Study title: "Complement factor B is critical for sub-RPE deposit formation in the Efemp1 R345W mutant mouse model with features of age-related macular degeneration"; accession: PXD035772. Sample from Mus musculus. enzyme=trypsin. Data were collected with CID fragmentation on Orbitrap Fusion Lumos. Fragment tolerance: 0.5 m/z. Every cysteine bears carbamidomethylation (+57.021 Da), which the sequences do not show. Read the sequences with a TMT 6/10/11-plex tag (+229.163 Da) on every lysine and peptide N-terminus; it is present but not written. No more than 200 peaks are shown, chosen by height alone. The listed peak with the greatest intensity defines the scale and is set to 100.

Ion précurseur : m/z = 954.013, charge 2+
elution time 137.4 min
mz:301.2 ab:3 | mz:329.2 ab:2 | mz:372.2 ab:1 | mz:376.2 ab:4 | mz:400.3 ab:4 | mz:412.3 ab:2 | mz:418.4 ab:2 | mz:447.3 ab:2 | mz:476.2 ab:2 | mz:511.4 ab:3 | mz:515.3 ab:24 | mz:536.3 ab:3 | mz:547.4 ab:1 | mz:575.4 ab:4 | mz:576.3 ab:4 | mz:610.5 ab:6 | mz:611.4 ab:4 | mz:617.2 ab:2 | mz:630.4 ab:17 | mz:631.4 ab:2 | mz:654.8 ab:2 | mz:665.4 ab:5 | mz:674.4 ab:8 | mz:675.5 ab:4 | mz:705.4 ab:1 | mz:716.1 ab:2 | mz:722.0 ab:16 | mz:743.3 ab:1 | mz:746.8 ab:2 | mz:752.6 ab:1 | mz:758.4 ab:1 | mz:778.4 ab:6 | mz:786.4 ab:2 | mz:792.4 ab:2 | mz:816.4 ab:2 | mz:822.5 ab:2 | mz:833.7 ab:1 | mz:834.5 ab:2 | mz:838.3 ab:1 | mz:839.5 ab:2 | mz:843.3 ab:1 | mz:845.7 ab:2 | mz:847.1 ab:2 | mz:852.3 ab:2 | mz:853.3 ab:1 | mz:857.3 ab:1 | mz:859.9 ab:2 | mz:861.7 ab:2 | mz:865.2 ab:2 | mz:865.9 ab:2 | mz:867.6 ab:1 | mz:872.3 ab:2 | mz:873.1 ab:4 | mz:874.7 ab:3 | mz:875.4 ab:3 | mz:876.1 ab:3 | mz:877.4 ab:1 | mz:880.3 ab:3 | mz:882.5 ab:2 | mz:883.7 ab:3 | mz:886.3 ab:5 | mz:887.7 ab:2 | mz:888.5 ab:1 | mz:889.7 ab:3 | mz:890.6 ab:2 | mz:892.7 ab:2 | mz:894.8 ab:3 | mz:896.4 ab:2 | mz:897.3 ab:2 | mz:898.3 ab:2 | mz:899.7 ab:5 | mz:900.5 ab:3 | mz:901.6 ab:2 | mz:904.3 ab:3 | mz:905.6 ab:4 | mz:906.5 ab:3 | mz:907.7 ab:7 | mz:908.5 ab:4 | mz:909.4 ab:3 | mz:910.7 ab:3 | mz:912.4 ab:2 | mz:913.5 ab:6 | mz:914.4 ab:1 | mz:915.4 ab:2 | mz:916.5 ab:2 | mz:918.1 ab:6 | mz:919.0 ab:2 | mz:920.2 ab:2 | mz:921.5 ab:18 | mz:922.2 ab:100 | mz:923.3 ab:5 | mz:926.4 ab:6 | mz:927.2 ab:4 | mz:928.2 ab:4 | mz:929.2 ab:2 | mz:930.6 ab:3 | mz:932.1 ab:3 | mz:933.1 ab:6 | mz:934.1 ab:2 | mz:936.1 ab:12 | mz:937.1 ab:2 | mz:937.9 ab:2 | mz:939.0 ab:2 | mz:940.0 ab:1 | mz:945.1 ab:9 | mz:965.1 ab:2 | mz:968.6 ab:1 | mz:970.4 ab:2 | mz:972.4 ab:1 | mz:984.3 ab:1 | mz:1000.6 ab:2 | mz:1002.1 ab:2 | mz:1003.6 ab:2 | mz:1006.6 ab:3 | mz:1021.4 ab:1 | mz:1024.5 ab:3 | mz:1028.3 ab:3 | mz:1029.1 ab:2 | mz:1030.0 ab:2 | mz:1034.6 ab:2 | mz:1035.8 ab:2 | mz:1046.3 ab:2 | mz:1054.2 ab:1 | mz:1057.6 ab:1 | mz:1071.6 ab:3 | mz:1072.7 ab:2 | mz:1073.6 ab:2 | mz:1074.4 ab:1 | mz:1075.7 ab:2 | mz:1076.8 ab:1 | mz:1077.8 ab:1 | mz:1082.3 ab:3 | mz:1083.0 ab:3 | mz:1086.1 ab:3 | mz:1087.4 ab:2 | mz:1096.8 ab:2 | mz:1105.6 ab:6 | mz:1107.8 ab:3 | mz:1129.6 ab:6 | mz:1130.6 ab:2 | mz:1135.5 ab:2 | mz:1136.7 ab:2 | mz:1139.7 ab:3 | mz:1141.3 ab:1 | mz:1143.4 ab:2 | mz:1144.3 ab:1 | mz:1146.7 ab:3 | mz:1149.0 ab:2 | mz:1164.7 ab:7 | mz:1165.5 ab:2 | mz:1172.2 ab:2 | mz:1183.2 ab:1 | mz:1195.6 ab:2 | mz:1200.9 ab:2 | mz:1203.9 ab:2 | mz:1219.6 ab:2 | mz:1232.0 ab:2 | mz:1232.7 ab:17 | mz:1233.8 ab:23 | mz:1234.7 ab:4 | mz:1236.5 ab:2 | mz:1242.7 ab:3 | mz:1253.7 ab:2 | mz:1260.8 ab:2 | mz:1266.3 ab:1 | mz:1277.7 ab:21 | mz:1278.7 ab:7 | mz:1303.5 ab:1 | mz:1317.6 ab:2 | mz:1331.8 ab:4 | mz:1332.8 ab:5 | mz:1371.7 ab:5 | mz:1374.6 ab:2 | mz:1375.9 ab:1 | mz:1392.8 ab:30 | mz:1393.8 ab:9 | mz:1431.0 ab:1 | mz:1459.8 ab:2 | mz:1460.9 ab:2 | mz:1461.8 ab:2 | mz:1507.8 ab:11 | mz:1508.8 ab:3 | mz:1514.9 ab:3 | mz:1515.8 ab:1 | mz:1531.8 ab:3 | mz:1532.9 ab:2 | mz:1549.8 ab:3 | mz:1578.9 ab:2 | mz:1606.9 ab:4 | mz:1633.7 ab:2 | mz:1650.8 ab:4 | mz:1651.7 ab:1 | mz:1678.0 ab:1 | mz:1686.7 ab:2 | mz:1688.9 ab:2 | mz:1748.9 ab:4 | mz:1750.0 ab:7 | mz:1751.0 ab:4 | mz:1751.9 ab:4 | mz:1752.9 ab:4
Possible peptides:
- AVN(+0.98)DLGTVEIECK [confident]
Mods: deamidation on N3 | Chemical formula: C76[13C]8H141N17[15N]2O28S | Monoisotopic mass: 1906.0123 Da | Matched intensity: 25% | Bonds covered: 10 of 12 | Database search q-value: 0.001 | Taxon: Mus musculus | Neutral mass: 1906.011 Da
Fragment annotation: b1+ (301.2), y1+ (376.2), b2+ (400.3), b3+ (515.3), y2+ (536.3), b4+ (630.4), b4+ 13C (631.4), y3+ (665.4), y4+ (778.4), parent-H2O++ (945.1), y6+ (1006.6), b9+ (1129.6), b9+ 13C (1130.6), y8+ (1164.7), y8+ 13C (1165.5), b10+ (1242.7), y9+ (1277.7), y9+ 13C (1278.7), b11+ (1371.7), y10+ (1392.8), y10+ 13C (1393.8), y11+ (1507.8), y11+ 13C (1508.8), b12+ (1531.8), b12+ 13C (1532.9), y12+ (1606.9)